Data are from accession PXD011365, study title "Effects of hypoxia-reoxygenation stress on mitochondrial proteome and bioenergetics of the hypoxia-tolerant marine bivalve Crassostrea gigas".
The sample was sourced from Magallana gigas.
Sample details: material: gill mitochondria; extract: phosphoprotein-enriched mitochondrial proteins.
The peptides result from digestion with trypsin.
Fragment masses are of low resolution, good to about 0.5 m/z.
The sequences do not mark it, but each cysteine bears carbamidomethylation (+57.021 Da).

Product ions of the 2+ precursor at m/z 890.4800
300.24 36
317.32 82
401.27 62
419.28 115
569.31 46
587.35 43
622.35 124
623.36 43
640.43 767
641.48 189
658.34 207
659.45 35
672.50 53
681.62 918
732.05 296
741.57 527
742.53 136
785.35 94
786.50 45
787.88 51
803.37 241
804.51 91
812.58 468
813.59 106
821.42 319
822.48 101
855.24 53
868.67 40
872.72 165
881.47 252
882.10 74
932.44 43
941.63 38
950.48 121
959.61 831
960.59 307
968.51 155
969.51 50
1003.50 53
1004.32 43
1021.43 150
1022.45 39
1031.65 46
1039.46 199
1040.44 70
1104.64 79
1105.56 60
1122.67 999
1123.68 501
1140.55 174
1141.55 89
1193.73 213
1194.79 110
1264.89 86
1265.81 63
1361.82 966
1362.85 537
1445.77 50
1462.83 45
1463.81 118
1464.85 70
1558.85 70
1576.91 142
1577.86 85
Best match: STETPAAYFATPLLLGK
Probability correct: 99%
Lower-ranked matches: n/a
Formula: C83H130N18O25
Matched intensity: 92%
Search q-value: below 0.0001
Residues the ladder does not order: S1-E3, P12-L14, G16-K17
Assigned peaks: 317.32: y3; 401.27: b4-H2O; 419.28: b4; 569.31: b6-H2O; 587.35: b6; 640.43: y6; 641.48: y6 isotope; 658.34: b7; 659.45: b7 isotope; 672.50: y13-H2O++; 681.62: y13++; 732.05: y14++; 741.57: y7; 742.53: y7 isotope; 803.37: b8-H2O; 804.51: b8-H2O isotope; 812.58: y8; 813.59: y8 isotope; 821.42: b8; 822.48: b8 isotope; 881.47: precursor-H2O++; 941.63: y9-H2O; 950.48: b9-H2O; 959.61: y9; 960.59: y9 isotope; 968.51: b9; 969.51: b9 isotope; 1021.43: b10-H2O; 1022.45: b10-H2O isotope; 1039.46: b10; 1040.44: b10 isotope; 1104.64: y10-H2O; 1105.56: y10-H2O isotope; 1122.67: y10; 1123.68: y10 isotope; 1140.55: b11; 1141.55: b11 isotope; 1193.73: y11; 1194.79: y11 isotope; 1264.89: y12; 1265.81: y12 isotope; 1361.82: y13; 1362.85: y13 isotope; 1462.83: y14; 1463.81: b14; 1464.85: b14 isotope; 1558.85: b15-H2O; 1576.91: b15; 1577.86: b15 isotope